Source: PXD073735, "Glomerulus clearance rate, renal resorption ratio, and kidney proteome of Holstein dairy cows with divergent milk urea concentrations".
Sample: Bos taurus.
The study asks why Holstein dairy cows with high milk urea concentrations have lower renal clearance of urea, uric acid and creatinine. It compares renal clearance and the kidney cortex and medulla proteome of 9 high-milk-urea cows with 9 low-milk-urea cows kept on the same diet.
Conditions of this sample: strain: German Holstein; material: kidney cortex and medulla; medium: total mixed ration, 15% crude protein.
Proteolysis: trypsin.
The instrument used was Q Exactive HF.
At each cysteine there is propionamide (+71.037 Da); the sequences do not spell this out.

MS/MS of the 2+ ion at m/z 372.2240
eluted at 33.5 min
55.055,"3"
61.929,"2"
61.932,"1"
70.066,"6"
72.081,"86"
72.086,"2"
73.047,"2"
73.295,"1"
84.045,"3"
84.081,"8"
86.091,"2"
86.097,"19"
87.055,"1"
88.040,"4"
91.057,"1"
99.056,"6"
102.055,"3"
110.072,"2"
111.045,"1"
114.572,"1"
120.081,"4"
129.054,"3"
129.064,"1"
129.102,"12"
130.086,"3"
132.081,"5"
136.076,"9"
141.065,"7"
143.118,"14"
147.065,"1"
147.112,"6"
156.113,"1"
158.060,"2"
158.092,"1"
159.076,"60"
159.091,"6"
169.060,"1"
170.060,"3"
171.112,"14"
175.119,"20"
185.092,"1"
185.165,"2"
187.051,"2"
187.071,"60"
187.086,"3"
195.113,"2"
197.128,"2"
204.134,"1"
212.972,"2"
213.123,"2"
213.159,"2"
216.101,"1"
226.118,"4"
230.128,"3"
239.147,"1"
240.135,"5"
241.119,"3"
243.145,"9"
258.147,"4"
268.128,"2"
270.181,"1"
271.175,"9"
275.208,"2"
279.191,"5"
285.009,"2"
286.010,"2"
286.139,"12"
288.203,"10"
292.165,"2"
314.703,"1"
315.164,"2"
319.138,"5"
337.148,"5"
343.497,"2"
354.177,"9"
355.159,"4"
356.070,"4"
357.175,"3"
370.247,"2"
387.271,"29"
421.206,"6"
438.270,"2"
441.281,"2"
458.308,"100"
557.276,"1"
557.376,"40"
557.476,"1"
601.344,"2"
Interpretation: DAVAVIR - 95%
Calculated monoisotopic mass: 742.4337 Da | Protein match: Xaa-Pro aminopeptidase 2 (XPNPEP2, E1B735) | Position in protein: 371-377 | Taxon: Bos taurus | Measured neutral mass: 742.433 Da | Order taken from the database: D1-A2
Labelled peaks:
y4 458.31
immonium V 72.08
b2 187.07
a2 159.08
y5 557.38
y3 387.27
y1 175.12
immonium L/I 86.10
internal AV-28 143.12
internal AV 171.11
b3 286.14
y2 288.20
y2-17 271.18
y5^2 279.19
a3 258.15
a1 88.04
b4 357.18
y3-17 370.25
b3-18 268.13
y4-17 441.28
internal VI 213.16
internal VI-28 185.17
y1-17 158.09
internal VAV 270.18
b2-18 169.06